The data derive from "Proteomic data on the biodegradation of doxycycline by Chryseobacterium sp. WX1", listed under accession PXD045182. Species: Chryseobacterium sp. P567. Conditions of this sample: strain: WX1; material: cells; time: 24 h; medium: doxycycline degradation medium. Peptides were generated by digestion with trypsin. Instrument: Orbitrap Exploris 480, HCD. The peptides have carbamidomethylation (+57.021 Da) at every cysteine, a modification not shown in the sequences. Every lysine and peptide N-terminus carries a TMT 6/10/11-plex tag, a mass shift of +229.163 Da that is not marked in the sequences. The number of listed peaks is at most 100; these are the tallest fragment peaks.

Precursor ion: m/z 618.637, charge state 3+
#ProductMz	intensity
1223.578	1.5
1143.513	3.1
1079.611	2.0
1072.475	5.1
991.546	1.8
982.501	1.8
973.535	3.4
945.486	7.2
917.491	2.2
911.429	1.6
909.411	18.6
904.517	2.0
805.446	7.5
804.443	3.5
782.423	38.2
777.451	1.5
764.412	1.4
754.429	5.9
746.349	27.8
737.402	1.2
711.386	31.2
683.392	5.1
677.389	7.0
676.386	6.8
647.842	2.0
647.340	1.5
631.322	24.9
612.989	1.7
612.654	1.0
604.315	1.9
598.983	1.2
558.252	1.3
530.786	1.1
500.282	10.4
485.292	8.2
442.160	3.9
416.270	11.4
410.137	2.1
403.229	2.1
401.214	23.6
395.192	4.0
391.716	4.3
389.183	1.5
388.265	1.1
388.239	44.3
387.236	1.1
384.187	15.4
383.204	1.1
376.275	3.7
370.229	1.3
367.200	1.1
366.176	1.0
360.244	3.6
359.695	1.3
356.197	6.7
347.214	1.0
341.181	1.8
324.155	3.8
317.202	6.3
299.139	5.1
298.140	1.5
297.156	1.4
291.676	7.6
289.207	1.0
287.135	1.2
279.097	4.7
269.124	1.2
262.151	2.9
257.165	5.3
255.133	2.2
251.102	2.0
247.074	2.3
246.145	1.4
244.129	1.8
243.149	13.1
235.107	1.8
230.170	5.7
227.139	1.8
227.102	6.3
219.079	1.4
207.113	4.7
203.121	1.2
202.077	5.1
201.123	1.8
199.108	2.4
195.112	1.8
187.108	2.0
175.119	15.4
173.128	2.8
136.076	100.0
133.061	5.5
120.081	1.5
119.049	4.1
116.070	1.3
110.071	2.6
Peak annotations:
immonium Y 136.08
y1 175.12
internal PP 195.11
internal PE-CO 199.11
internal AY-CO 207.11
internal DM-CO 219.08
internal PE 227.10
cleaved tag 230.17
internal AY 235.11
internal DM 247.07
internal YD-CO 251.10
internal YD 279.10
y2-NH3 287.14
a1 289.21
internal PEA 298.14
b1 317.20
internal PPE 324.16
a2 360.24
b2-H2O 370.23
y3-H2O 383.20
y3-NH3 384.19
b2 388.24
internal APPE 395.19
y3 401.21
internal YDM 410.14
internal YYD 442.16
b3 485.29
y4 500.28
internal PPEAY 558.25
y5 631.32
a5 683.39
b5 711.39
y6 746.35
a6 754.43
b6-H2O 764.41
b6 782.42
y7 909.41
a7 917.49
b7 945.49
y8 1072.48
y9 1143.51
b9 1223.58
Peptide candidates: {"SAPPEAYYDMVPER": 0.99}
Bond coverage: 11 of 13 | Measured neutral mass: 1852.889 Da | Stretches of unproven order: P4-E5, P12-E13